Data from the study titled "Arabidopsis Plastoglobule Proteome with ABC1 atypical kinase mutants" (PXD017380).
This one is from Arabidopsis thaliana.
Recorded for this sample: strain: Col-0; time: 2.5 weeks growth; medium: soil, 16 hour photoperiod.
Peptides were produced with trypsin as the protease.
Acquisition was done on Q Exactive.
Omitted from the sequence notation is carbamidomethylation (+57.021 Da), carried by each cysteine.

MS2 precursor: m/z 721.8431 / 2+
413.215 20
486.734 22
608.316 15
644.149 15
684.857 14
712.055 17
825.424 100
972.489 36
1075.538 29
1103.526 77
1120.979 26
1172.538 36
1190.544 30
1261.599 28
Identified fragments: {"b7+": 825.424, "b7++": 413.215, "b8+": 972.489, "b9+": 1103.526, "b11+": 1261.599, "b10-H2O+": 1172.538, "a9+": 1075.538}
Proposed peptide: TRPQQVDFMSAY
Estimated confidence: 0.90
Mods: none
Chemical formula: C63H95N17O20S
Precursor error: +3.9 ppm
Matched intensity: 70%
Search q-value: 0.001
Termini: one end was not made by the enzyme